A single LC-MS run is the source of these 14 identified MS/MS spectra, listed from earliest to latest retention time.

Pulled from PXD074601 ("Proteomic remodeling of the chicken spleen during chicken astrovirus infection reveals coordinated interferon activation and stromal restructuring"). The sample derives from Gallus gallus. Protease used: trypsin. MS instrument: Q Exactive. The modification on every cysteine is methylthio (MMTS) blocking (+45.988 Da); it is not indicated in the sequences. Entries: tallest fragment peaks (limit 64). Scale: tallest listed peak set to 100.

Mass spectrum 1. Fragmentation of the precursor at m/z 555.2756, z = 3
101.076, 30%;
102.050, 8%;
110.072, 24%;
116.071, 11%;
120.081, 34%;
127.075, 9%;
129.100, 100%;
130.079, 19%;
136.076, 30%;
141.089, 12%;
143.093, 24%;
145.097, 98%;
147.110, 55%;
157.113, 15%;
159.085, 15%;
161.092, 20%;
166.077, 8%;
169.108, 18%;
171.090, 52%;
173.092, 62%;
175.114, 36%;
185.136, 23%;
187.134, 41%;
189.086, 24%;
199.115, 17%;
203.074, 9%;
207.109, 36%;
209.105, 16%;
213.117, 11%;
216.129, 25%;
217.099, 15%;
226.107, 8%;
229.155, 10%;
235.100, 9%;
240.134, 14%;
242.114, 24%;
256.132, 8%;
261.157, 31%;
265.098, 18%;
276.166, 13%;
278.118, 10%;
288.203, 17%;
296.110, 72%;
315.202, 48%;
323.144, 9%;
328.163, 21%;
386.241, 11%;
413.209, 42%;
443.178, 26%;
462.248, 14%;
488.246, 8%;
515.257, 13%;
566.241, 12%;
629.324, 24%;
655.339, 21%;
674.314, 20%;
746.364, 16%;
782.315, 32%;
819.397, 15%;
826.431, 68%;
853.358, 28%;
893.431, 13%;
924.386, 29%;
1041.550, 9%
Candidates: {"TASFSESKPDDIAPAK": 0.90}
Share of listed intensity explained: 35%; Cleavages seen: 7 of 15; Measured neutral mass: 1662.805 Da
Annotated peaks: {"120.081": "immonium F", "129.100": "y1-H2O", "145.097": "a2", "147.110": "y1", "173.092": "b2", "240.134": "int APA", "242.114": "b3-H2O", "315.202": "y3", "386.241": "y4", "629.324": "y12^2", "746.364": "y14^2", "826.431": "y8", "1041.550": "y10"}

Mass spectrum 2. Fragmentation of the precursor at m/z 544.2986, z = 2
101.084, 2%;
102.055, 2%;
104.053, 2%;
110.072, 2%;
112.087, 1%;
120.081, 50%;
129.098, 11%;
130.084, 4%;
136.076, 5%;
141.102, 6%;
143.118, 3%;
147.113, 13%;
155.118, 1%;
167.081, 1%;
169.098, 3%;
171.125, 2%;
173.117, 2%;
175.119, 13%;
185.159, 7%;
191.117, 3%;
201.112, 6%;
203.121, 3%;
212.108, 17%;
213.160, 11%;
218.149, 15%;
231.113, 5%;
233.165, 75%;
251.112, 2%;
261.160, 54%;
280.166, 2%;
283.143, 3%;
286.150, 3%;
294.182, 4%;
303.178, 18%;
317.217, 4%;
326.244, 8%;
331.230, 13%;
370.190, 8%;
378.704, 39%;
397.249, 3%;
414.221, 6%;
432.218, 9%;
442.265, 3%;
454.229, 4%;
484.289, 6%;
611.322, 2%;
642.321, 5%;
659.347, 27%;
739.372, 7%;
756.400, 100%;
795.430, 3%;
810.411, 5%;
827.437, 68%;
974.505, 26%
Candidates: {"IFAPNIEQR": 0.99}
Share of listed intensity explained: 76%; Cleavages seen: 7 of 8; Measured neutral mass: 1086.583 Da
Annotated peaks: {"102.055": "immonium E", "112.087": "immonium R-NH3", "120.081": "immonium F", "141.102": "int AP-CO", "169.098": "int AP", "175.119": "y1", "233.165": "a2", "261.160": "b2", "283.143": "int APN", "286.150": "y2-NH3", "303.178": "y2", "370.190": "y6-NH3^2", "378.704": "y6^2", "414.221": "y7^2", "432.218": "y3", "454.229": "int PNIE", "642.321": "y5-NH3", "659.347": "y5", "739.372": "y6-NH3", "756.400": "y6", "810.411": "y7-NH3", "827.437": "y7", "974.505": "y8"}

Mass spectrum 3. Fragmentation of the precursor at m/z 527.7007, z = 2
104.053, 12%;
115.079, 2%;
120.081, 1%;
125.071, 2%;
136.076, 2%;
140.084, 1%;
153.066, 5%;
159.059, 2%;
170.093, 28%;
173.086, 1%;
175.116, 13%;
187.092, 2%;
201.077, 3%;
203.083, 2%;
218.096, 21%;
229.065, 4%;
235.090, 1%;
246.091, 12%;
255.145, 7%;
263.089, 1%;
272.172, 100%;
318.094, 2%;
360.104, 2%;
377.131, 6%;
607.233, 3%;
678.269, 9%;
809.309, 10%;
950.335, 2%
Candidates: {"NMMAACDPR": 0.99}
Share of listed intensity explained: 78%; Cleavages seen: 5 of 8; Measured neutral mass: 1053.387 Da
Annotated peaks: {"104.053": "immonium M", "175.116": "y1", "203.083": "int MA", "218.096": "a2", "229.065": "b2-NH3", "246.091": "b2", "255.145": "y2-NH3", "263.089": "int MM", "272.172": "y2", "360.104": "b3-NH3", "377.131": "b3", "607.233": "y5", "678.269": "y6", "809.309": "y7"}

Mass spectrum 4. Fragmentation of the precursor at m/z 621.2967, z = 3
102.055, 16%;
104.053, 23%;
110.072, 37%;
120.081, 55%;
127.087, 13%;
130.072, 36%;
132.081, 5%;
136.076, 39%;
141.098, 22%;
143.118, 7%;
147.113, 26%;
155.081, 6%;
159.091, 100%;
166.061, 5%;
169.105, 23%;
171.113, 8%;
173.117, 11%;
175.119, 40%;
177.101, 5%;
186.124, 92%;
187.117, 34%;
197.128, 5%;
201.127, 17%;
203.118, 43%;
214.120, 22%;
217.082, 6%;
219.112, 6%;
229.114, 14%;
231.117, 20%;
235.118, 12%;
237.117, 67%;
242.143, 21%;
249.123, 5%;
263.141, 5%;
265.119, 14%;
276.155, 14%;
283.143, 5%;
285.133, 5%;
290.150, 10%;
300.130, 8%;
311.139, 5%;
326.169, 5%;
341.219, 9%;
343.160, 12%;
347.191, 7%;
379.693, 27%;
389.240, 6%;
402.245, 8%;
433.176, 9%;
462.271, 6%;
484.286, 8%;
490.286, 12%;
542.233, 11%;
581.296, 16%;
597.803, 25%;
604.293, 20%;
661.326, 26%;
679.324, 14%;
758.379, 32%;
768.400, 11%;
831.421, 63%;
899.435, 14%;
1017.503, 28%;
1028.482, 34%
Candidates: {"MVSDINNAWGGLEQAEK": 0.99}
Share of listed intensity explained: 26%; Cleavages seen: 8 of 16; Measured neutral mass: 1860.868 Da
Annotated peaks: {"102.055": "immonium E", "104.053": "immonium M", "147.113": "y1", "159.091": "immonium W", "231.117": "b2", "276.155": "y2", "290.150": "a3", "300.130": "int NNA", "347.191": "y3", "433.176": "b4", "604.293": "y5", "831.421": "y8", "1017.503": "y9"}
Looks chimeric with: NVEMFMTIEK/2 at m/z 621.30, with b2 214.120, b3 343.160, y3 389.240, y4 490.286, y6 768.400, y7 899.435, y8 1028.482

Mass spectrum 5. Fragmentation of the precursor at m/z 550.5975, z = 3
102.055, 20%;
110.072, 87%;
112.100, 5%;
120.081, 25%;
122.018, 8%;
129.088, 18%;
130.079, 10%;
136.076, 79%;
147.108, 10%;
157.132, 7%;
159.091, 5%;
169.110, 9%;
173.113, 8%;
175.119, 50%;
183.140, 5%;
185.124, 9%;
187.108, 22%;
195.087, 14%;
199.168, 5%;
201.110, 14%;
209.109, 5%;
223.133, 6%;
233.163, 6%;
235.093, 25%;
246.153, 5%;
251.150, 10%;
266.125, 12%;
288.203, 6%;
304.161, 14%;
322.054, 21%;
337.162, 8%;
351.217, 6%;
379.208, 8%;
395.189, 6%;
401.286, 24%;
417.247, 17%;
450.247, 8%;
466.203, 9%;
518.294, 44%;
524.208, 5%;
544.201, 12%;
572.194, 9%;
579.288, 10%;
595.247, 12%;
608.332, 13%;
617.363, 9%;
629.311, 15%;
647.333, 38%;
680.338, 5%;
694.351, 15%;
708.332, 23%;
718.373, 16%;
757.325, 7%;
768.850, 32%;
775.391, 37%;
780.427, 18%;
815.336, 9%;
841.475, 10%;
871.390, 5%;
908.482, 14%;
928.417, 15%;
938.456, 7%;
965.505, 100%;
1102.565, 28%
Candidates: {"ICGDIHGQYTDLLR": 0.99}
Share of listed intensity explained: 49%; Cleavages seen: 11 of 13; Measured neutral mass: 1648.771 Da
Annotated peaks: {"110.072": "immonium H", "136.076": "immonium Y", "175.119": "y1", "195.087": "int HG", "235.093": "a2", "251.150": "int IH", "288.203": "y2", "322.054": "int CGD", "401.286": "y3", "608.332": "y10^2", "617.363": "y5", "694.351": "y12^2", "768.850": "y13^2", "780.427": "y6", "908.482": "y7", "965.505": "y8", "1102.565": "y9"}
Looks chimeric with: IAGHAEEYGAETLER/3 at m/z 549.27, with y2 304.161, b4 379.208, y3 417.247, b5 450.247, y4 518.294, b6 579.288, y5 647.333, b7 708.332, y6 718.373, y7 775.391, b8 871.390, b9 928.417, y8 938.456

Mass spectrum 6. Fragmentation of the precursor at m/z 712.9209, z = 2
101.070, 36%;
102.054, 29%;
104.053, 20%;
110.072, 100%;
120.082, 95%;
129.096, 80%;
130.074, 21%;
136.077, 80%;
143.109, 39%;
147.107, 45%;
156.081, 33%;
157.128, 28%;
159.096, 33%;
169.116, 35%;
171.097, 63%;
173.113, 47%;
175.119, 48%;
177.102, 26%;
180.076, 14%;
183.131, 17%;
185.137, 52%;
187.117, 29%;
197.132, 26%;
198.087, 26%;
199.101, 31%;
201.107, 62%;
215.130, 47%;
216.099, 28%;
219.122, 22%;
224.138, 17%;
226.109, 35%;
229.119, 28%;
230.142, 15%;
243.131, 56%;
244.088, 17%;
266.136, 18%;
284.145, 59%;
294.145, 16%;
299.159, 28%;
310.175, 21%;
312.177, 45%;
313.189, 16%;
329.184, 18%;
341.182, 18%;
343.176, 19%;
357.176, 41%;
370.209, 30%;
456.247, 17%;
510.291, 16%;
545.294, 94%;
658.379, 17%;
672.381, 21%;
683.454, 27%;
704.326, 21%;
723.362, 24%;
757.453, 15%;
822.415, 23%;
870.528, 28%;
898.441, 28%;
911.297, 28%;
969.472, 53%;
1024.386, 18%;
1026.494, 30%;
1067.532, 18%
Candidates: {"IENVVLVIPAETK": 0.90}
Share of listed intensity explained: 14%; Cleavages seen: 7 of 12; Measured neutral mass: 1423.827 Da
Annotated peaks: {"102.054": "immonium E", "243.131": "b2", "329.184": "a3", "357.176": "b3", "456.247": "b4", "545.294": "y5", "658.379": "y6", "757.453": "y7", "870.528": "y8"}

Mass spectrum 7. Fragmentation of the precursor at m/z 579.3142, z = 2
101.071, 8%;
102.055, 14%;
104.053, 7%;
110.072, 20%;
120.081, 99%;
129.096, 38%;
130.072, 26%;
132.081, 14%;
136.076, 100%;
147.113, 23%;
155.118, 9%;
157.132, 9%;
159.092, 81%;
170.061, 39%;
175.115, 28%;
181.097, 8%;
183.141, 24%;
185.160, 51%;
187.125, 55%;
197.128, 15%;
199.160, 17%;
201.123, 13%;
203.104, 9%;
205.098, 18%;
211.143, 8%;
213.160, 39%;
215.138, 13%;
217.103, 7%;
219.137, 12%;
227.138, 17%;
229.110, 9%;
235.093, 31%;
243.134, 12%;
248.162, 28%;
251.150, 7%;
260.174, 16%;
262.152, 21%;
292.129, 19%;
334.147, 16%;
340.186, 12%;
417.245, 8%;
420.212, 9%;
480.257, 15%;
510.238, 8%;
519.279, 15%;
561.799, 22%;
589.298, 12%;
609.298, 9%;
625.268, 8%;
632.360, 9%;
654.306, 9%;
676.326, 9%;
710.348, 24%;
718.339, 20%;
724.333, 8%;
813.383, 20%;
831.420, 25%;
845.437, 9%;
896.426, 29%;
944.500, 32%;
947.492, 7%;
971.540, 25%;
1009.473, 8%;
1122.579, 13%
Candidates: {"WPELIVGDTK": 0.90}
Share of listed intensity explained: 15%; Cleavages seen: 6 of 9; Measured neutral mass: 1156.614 Da
Annotated peaks: {"102.055": "immonium E", "147.113": "y1", "159.092": "immonium W", "248.162": "y2", "420.212": "y4", "519.279": "y5", "632.360": "y6", "971.540": "y9"}

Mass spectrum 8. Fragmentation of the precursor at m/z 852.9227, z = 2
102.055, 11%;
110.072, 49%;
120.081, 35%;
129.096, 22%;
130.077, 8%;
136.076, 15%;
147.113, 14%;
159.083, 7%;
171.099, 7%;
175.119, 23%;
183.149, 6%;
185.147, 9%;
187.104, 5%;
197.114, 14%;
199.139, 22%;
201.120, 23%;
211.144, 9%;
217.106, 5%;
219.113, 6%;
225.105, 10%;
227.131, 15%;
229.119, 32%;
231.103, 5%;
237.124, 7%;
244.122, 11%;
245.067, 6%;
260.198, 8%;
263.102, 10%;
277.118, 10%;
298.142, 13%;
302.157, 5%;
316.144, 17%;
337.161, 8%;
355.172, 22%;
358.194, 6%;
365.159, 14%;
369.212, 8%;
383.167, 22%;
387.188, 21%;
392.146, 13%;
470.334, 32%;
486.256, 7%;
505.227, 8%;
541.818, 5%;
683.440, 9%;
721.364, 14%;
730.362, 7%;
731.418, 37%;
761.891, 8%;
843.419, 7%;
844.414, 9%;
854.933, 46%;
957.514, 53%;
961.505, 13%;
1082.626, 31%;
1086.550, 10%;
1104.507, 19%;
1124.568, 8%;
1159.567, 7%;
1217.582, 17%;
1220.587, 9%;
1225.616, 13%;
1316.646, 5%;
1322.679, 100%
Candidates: {"SASHPTYSEMIAAAIR": 0.90}
Share of listed intensity explained: 31%; Cleavages seen: 6 of 15; Measured neutral mass: 1703.831 Da
Annotated peaks: {"102.055": "immonium E", "110.072": "immonium H", "136.076": "immonium Y", "175.119": "y1", "355.172": "a4", "365.159": "b4-H2O", "383.167": "b4", "721.364": "y13-H2O^2", "730.362": "y13^2", "844.414": "precursor-NH3^2", "961.505": "y9", "1124.568": "y10", "1225.616": "y11", "1322.679": "y12"}
Looks chimeric with: LDFELEPEPPPAPPR/2 at m/z 852.44, with b2 229.119, b4 505.227, y7 731.418, y9 957.514, y10 1086.550

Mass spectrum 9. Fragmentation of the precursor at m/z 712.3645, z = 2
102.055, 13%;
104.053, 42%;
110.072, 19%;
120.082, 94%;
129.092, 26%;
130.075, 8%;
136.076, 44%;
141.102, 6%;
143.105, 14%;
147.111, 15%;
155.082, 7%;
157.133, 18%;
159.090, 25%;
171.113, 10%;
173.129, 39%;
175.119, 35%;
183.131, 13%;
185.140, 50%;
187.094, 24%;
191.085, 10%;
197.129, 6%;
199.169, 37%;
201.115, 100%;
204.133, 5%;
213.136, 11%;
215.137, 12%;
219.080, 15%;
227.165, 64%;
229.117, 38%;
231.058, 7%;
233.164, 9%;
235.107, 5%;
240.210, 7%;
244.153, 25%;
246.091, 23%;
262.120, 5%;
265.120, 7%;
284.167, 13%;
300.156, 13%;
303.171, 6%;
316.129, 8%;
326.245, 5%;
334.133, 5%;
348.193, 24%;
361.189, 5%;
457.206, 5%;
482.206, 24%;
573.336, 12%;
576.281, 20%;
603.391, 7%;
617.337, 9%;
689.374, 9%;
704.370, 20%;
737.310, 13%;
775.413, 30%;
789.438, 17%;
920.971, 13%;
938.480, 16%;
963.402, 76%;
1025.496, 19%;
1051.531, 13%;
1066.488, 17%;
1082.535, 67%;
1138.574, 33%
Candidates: {"DLIGSYAMGELVR": 0.99}
Share of listed intensity explained: 25%; Cleavages seen: 8 of 12; Measured neutral mass: 1422.714 Da
Annotated peaks: {"102.055": "immonium E", "104.053": "immonium M", "136.076": "immonium Y", "175.119": "y1", "229.117": "b2", "300.156": "int GEL", "573.336": "y5", "704.370": "y6", "775.413": "y7", "938.480": "y8", "1025.496": "y9", "1082.535": "y10"}

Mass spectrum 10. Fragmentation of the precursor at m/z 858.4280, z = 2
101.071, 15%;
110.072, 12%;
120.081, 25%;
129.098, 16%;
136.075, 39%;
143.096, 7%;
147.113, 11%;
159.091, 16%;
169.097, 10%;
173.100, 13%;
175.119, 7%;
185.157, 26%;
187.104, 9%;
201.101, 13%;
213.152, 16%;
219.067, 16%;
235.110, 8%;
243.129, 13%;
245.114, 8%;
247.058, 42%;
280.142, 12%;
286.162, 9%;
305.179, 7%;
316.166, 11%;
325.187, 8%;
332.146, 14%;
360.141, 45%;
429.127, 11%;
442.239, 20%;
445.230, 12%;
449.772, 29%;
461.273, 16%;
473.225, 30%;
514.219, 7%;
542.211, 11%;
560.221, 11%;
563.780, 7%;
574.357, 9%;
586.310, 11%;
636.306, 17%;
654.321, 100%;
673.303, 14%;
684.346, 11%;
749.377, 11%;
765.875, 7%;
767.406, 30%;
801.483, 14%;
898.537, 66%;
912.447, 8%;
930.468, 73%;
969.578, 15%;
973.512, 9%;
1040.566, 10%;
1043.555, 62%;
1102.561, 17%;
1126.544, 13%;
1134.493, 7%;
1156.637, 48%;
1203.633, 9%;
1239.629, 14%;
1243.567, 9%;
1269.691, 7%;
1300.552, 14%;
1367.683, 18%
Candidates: {"EAPCILIYIPDGHTK": 0.99}
Share of listed intensity explained: 46%; Cleavages seen: 7 of 14; Measured neutral mass: 1714.841 Da
Annotated peaks: {"110.072": "immonium H", "136.075": "immonium Y", "147.113": "y1", "360.141": "int PCI", "429.127": "b4-H2O", "442.239": "y4", "473.225": "int PCIL", "542.211": "b5-H2O", "560.221": "b5", "586.310": "int PCILI", "636.306": "y6-H2O", "654.321": "y6", "673.303": "b6", "749.377": "y13-H2O^2", "767.406": "y7", "930.468": "y8", "1043.555": "y9", "1156.637": "y10"}

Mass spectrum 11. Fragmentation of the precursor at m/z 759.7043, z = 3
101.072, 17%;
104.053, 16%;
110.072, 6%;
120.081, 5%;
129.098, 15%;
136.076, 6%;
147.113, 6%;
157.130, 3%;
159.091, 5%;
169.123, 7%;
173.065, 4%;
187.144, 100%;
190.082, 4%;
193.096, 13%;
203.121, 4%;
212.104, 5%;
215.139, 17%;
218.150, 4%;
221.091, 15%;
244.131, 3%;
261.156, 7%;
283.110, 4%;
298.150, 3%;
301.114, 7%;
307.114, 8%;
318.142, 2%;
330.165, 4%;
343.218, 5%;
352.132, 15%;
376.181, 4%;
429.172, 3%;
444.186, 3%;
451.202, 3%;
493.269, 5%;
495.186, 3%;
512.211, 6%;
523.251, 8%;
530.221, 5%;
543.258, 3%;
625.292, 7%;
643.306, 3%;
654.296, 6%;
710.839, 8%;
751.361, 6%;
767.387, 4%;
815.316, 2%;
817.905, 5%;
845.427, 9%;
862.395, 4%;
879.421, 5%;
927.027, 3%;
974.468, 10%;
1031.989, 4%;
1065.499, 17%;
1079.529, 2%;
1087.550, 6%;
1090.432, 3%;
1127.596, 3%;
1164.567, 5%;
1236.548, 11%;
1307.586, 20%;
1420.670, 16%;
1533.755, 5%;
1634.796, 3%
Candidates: {"TIDGQQTIIACIESHQFQAK": 0.99}
Share of listed intensity explained: 56%; Cleavages seen: 12 of 19; Measured neutral mass: 2276.091 Da
Annotated peaks: {"101.072": "immonium Q", "110.072": "immonium H", "120.081": "immonium F", "147.113": "y1", "187.144": "a2", "215.139": "b2", "218.150": "y2", "301.114": "int DGQ", "330.165": "b3", "429.172": "int DGQQ", "625.292": "b6-H2O", "643.306": "b6", "654.296": "y11^2", "710.839": "y12^2", "767.387": "y13^2", "817.905": "y14^2", "845.427": "y7", "974.468": "y8", "1031.989": "y18^2", "1079.529": "y19-H2O^2", "1087.550": "y9", "1236.548": "y10", "1307.586": "y11", "1420.670": "y12", "1533.755": "y13", "1634.796": "y14"}
Looks chimeric with: GYMVWQEVFDNK/2 at m/z 758.35, with b2 221.091, y2 261.156, b3 352.132, y3 376.181, b4 451.202, y4 523.251, y6 751.361, y7 879.421, y8 1065.499, y9 1164.567

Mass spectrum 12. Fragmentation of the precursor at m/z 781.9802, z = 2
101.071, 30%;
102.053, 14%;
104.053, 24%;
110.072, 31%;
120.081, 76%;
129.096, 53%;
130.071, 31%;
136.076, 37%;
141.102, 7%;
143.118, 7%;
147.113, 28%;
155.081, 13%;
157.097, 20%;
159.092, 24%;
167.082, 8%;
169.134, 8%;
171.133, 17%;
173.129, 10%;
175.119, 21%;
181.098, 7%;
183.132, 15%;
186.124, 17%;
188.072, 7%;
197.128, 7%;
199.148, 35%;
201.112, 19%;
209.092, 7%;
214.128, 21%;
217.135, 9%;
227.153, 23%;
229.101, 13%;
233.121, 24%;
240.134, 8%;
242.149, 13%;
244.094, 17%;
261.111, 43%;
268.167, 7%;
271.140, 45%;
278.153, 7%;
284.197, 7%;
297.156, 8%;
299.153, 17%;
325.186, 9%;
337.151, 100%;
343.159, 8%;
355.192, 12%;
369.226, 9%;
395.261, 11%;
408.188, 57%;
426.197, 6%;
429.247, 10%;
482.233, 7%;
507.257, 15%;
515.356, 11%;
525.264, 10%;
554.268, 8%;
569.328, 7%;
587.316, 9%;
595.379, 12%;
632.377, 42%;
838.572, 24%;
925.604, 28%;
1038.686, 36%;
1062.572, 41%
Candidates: {"EPQAVLSPLIAIALK": 0.90}
Share of listed intensity explained: 30%; Cleavages seen: 6 of 14; Measured neutral mass: 1561.946 Da
Annotated peaks: {"101.071": "immonium Q", "102.053": "a1", "147.113": "y1", "209.092": "b2-H2O", "284.197": "int AVL", "297.156": "int PQA", "337.151": "b3-H2O", "395.261": "int PLIA", "408.188": "b4-H2O", "426.197": "b4", "507.257": "b5-H2O", "515.356": "y5", "525.264": "b5", "838.572": "y8", "925.604": "y9", "1038.686": "y10"}

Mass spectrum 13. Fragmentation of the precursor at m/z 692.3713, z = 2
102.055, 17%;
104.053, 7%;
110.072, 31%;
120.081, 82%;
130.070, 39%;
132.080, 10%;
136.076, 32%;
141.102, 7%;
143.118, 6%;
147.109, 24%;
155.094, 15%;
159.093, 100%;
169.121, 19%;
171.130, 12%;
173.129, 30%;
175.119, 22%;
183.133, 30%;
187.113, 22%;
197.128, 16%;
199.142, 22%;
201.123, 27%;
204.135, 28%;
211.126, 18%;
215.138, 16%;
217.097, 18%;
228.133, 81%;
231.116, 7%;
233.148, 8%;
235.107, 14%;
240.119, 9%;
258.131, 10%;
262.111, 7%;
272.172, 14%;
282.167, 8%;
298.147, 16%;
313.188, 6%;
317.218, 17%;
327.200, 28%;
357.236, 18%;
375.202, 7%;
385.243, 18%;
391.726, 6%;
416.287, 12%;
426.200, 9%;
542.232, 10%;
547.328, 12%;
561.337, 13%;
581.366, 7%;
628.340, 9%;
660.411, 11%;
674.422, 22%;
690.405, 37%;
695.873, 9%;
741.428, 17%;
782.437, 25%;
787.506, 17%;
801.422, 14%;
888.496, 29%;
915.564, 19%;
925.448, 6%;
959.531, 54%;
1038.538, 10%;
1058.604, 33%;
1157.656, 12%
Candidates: {"LSDFNFLMVLGK": 0.99}
Share of listed intensity explained: 17%; Cleavages seen: 6 of 11; Measured neutral mass: 1382.728 Da
Annotated peaks: {"104.053": "immonium M", "120.081": "immonium F", "173.129": "a2", "201.123": "b2", "204.135": "y2", "317.218": "y3", "416.287": "y4", "547.328": "y5", "660.411": "y6"}
Looks chimeric with: LNVVAFLNELPR/2 at m/z 692.90, with y1 175.119, b2 228.133, y2 272.172, y5 628.340, y6 741.428, y7 888.496, y8 959.531, y9 1058.604

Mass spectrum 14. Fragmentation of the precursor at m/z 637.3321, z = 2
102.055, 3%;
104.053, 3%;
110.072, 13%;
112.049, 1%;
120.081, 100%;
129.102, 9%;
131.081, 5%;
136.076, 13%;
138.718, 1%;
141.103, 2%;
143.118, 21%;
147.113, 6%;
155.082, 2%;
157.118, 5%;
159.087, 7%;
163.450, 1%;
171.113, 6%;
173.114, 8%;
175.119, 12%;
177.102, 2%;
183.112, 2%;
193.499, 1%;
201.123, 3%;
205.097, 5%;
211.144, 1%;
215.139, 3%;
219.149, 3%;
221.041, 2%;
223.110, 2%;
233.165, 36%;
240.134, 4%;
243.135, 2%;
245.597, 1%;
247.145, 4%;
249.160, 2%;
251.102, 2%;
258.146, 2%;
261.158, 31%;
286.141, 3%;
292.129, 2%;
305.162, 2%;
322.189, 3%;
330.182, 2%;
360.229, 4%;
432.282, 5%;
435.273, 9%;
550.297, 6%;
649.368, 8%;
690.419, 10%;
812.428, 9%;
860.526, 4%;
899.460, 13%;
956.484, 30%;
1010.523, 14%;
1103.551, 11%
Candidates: {"GLFGSYVDIFR": 0.99}
Share of listed intensity explained: 70%; Cleavages seen: 9 of 10; Measured neutral mass: 1272.650 Da
Annotated peaks: {"120.081": "immonium F", "136.076": "immonium Y", "143.118": "a2", "171.113": "b2", "175.119": "y1", "177.102": "int FG-CO", "205.097": "int FG", "223.110": "int SY-CO", "233.165": "int LF-CO", "251.102": "int SY", "261.158": "int LF", "292.129": "int FGS", "305.162": "y2-NH3", "322.189": "y2", "435.273": "y3", "550.297": "y4", "649.368": "y5", "812.428": "y6", "899.460": "y7", "956.484": "y8", "1103.551": "y9"}